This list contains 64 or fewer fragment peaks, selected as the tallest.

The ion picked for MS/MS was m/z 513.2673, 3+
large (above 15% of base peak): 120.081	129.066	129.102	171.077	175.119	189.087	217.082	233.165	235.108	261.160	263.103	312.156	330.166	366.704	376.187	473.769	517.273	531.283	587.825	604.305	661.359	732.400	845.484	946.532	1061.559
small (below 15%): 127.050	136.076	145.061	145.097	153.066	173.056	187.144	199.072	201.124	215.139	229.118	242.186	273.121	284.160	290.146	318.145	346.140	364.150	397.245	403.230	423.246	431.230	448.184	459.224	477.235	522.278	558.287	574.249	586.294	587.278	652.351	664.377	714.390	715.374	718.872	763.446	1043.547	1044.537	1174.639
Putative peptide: TDFLDTIKSNLDR
Certainty: 99%
Formula: C66H108N18O24; Monoisotopic mass: 1536.7784 Da; Intensity explained: 85%; Bonds covered: 12 of 12; Species: Homo sapiens
What each peak is: y5 604.305, y6 732.400, Imm-F 120.081, b2 217.082, a2 189.087, y1 175.119, int(FL-CO) 233.165, int(DF-CO) 235.108, y9 1061.559, y7 845.484, y9++ 531.283, y8 946.532, int(DF) 263.103, y6++ 366.704, y10++ 587.825, int(LDT) 330.166, int(LDT-H2O) 312.156, y4 517.273, int(DFL) 376.187, int(FL) 261.160, y11++ 661.359, y8++ 473.769, int(TI-CO) 187.144, int(LD) 229.118, b4 477.235, b4-H2O 459.224, b3 364.150, y6-NH3 715.374, y10 1174.639, y9-H2O++ 522.278, y9-H2O 1043.547, b2-H2O 199.072, y12++ 718.872, y7++ 423.246, b3-H2O 346.140, y3 403.230, int(IK) 242.186, y2 290.146, y9-NH3 1044.537, y6-H2O 714.390, int(LD-CO) 201.124, y5-H2O 586.294, int(TI) 215.139, y11-H2O++ 652.351, b5-H2O 574.249, y2-NH3 273.121, y5-NH3 587.278

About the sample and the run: This sample is of Homo sapiens origin. These are HCD spectra.